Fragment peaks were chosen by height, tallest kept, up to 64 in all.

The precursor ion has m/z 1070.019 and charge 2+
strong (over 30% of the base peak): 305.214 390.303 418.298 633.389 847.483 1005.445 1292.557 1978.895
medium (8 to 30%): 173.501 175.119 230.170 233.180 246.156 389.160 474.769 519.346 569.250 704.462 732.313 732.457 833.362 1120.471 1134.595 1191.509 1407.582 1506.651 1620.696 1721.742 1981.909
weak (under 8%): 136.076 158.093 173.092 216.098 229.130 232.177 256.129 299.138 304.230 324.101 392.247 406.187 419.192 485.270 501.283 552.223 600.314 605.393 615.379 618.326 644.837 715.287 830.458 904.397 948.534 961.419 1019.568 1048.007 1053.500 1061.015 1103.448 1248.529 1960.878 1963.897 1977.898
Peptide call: [TMTpro]-ITNVDTADTATYYC[Carbamidomethyl]AR (prob. 0.99)
Molecular formula: C85[13C]7H144N22[15N]2O32S | Calculated mass: 2138.0275 Da | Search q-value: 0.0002 | Precursor neutral mass: 2138.023 Da
Peaks accounted for:
| m/z | ion |
|---|---|
| 175.12 | y1 |
| 246.16 | y2 |
| 406.19 | y3 |
| 569.25 | y4 |
| 732.31 | y5 |
| 833.36 | y6 |
| 904.40 | y7 |
| 1005.45 | y8 |
| 1120.47 | y9 |
| 1191.51 | y10 |
| 1292.56 | y11 |
| 1407.58 | y12 |
| 1506.65 | y13 |
| 1620.70 | y14 |
| 1721.74 | y15 |
| 418.30 | b1 |
| 519.35 | b2 |
| 633.39 | b3 |
| 732.46 | b4 |
| 847.48 | b5 |
| 948.53 | b6 |
| 1019.57 | b7 |
| 1134.60 | b8 |
| 158.09 | y1-NH3 |
| 229.13 | y2-NH3 |
| 389.16 | y3-NH3 |
| 552.22 | y4-NH3 |
| 715.29 | y5-NH3 |
| 1103.45 | y9-NH3 |
| 615.38 | b3-H2O |
| 830.46 | b5-NH3 |
| 390.30 | a1 |
| 605.39 | a3 |
| 704.46 | a4 |
| 1061.02 | prec-H2O^2 |
| 173.09 | int. TA |
| 216.10 | int. TN |
| 324.10 | int. YC[Carbamidomethyl] |
| 136.08 | immonium Y |
| 305.21 | intact tag |

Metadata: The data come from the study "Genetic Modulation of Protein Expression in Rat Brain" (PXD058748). The biological material was derived from Rattus norvegicus. Sample details: material: whole brain. Enzyme used for proteolysis: trypsin. Mass spectrometer Orbitrap Fusion, fragmentation HCD.